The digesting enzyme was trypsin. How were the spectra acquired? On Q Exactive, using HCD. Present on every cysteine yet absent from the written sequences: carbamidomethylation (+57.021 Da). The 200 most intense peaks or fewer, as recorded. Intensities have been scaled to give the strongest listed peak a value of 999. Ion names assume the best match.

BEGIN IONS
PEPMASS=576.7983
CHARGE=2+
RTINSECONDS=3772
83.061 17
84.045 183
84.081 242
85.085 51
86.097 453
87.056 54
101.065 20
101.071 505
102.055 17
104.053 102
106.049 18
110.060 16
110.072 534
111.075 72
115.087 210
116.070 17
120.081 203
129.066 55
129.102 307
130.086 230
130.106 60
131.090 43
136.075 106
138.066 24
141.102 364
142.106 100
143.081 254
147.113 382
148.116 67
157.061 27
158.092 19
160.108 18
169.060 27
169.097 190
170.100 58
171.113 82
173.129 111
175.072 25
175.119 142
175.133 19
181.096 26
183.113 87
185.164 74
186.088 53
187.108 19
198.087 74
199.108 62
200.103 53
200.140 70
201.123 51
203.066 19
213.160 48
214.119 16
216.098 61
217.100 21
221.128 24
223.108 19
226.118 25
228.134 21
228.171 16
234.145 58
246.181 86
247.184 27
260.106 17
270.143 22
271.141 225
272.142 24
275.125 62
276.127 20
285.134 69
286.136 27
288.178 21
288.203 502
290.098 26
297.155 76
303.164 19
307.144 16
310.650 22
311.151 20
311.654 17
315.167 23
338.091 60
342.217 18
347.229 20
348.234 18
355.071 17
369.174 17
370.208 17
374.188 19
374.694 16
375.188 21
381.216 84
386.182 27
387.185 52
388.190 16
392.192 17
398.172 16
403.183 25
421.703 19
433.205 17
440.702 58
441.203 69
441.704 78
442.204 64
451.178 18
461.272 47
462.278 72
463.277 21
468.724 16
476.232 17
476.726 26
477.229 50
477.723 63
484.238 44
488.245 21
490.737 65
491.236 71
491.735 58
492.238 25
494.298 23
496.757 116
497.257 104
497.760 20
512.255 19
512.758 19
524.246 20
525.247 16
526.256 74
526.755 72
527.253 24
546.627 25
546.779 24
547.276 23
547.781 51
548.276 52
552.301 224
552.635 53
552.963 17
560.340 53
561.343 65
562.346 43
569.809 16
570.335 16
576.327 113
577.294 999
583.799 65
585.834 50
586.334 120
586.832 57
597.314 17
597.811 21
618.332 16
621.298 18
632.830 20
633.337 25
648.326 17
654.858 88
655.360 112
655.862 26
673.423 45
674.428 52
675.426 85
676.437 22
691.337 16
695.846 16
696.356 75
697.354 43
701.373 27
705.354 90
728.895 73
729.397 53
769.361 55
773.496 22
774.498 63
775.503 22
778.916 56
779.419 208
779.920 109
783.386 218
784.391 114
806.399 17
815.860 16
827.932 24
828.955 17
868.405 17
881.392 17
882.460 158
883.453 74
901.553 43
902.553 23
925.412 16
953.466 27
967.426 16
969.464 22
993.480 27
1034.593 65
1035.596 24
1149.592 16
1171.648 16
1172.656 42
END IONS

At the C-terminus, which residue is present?
That is lysine (K).

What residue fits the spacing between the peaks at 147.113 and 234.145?
Delta = 87.032; match: serine (S) (residue mass 87.032).

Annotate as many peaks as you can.
mz,ion
101.071,Q immonium
86.097,L/I immonium
147.113,y1
129.102,y1-H2O
143.081,b2
84.081,K-NH3 immonium
130.086,y1-NH3
271.141,b3
783.386,y7
115.087,a2
120.081,F immonium
84.045,Q-NH3 immonium
882.460,y8
496.757,y9-H2O++
784.391,y7 M+1
497.257,y9-H2O++ M+1
381.216,y3
297.155,int QVS-H2O
696.356,y6
526.256,b6-H2O
148.116,y1 M+1
130.106,y1-H2O M+1
234.145,y2
85.085,K-NH3 immonium M+1
131.090,y1-NH3 M+1
697.354,y6 M+1
993.480,y9-NH3
290.098,int SSD
403.183,int SSDI
272.142,b3 M+1
315.167,int QVS
494.298,y4
497.760,y9-H2O++ M+2
370.208,b4
392.192,y7++

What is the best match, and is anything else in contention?
AAQVSSDIFSK
Confidence: 99%
Other candidates: n/a

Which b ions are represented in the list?
b2, b3 and b4.